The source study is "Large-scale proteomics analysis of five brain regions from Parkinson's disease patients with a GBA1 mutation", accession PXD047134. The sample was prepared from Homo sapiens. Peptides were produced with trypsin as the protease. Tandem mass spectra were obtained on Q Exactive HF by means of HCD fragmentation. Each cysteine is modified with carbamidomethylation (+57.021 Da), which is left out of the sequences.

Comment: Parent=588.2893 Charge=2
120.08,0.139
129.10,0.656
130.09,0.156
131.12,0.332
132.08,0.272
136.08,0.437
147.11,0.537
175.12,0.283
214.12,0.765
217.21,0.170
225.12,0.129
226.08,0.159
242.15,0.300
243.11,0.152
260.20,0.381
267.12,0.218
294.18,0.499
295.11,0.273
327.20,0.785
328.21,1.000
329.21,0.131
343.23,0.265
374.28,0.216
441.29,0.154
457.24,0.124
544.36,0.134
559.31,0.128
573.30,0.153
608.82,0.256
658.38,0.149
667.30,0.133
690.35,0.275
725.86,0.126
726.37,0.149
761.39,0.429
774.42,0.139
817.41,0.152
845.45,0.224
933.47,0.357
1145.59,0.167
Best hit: NQGSMVSEPVK
Certainty: 0.99
Modifications: none; Chemical formula: C48H82N14O18S; Calculated mass: 1174.5652 Da; Precursor mass error: -1.0 ppm; Backbone bonds with an ion: 5 of 10; Observed mass: 1174.564 Da; Order taken from the database: N1-Q2, G3-M5, S7-E8, P9-V10
Identified fragments: [(129.10, "y1-H2O"), (130.09, "y1-NH3"), (147.11, "y1"), (226.08, "b2-NH3"), (243.11, "b2"), (343.23, "y3"), (559.31, "y5"), (658.38, "y6"), (933.47, "y9")]